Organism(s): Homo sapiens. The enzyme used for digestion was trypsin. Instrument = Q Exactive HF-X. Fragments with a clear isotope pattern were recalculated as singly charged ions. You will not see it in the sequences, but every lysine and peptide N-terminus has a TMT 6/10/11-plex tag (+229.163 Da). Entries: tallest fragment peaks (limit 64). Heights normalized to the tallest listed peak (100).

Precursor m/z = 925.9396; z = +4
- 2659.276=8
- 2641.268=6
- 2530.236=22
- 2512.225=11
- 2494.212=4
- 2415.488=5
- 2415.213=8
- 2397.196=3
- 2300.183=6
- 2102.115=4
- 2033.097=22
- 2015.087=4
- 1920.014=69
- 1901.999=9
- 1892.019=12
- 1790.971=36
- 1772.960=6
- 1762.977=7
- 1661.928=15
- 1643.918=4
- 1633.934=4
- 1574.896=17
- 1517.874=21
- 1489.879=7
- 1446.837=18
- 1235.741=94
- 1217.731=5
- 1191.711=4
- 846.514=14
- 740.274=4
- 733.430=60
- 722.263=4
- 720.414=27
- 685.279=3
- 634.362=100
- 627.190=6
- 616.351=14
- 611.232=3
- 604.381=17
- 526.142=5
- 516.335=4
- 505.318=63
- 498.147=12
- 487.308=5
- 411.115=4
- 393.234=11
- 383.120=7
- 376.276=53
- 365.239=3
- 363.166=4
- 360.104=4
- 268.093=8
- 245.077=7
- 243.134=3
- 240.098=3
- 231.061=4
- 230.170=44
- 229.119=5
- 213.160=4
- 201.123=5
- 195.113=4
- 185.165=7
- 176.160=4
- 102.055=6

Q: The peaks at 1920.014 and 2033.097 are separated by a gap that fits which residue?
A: The spacing comes out at 113.083. That corresponds to leucine or isoleucine (L/I), residue mass 113.084.

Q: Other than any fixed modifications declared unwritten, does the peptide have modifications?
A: Yes, the peptide carries phosphorylation on S16 and phosphorylation on S17.

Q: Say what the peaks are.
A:
376.276: y1 +K
505.318: y2 +E
634.362: y3 +E
733.430: y4 +V
846.514: y5 +L
393.234: b1 +Y
720.414: b4 +LVD
1235.741: b7 +GTK
1446.837: b9 +PN
1517.874: b10 +A
1574.896: b11 +G
1661.928: b12 +S
1790.971: b13 +E
1920.014: b14 +E
2033.097: b15 +I
487.308: y2-H2O
616.351: y3-H2O
1217.731: b7-H2O
1643.918: b12-H2O
1772.960: b13-H2O
1901.999: b14-H2O
2015.087: b15-H2O
2102.115: b16-H3PO4
365.239: a1
1489.879: a10
1633.934: a12
1762.977: a13
1892.019: a14
185.165: int. LV-CO
201.123: int. VE-CO
213.160: int. LV
229.119: int. VE
231.061: int. DD
243.134: int. EI
245.077: int. ED
360.104: int. EDD
516.335: int. GTK
102.055: immonium E
230.170: intact tag

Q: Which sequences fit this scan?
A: YLVDGTKPNAGSEEIS[Phospho]S[Phospho]EDDELVEEK, probability 0.98

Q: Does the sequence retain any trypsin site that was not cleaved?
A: No, none.

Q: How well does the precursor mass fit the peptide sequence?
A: Theoretical m/z = 925.9398, thus error = -0.2 ppm.